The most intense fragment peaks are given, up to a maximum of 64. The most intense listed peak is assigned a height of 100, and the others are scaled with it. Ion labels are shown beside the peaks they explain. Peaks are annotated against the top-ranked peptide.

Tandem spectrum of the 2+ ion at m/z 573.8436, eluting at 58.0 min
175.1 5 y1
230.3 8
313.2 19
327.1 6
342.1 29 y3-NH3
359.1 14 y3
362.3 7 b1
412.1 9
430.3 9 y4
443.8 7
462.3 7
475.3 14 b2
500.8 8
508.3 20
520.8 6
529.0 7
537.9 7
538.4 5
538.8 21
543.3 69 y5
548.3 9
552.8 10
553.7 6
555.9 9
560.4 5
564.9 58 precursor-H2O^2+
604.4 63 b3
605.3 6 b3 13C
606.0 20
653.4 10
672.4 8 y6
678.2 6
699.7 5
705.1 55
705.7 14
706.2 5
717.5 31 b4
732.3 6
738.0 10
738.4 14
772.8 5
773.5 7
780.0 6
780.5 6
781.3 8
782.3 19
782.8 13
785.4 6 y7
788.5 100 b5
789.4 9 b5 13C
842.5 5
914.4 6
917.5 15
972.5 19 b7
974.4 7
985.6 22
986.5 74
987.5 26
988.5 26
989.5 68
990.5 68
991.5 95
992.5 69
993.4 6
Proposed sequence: [+304.2071]-GLELAPSR (prob. 0.99)
Chemical formula: C44[13C]7H88N12[15N]2O15
Theoretical neutral mass: 1145.6729 Da
Explained intensity: 34%
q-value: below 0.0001
Source protein: DUF5107 domain-containing protein (KY5_6833, A0A291QJF6)
Residues: 505-512
Species: Streptomyces formicae
Measured neutral mass: 1145.673 Da
Residues whose order the peaks leave open: P6-S7

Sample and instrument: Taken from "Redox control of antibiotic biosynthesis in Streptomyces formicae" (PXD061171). Source organism: Streptomyces formicae. Recorded for this sample: material: whole-cell biomass; medium: SFM agar; time: 5 days growth. Cleavage enzyme: trypsin. Acquisition details: instrument Orbitrap Eclipse, fragmentation CID. MS2 resolution: low (0.5 m/z tolerance).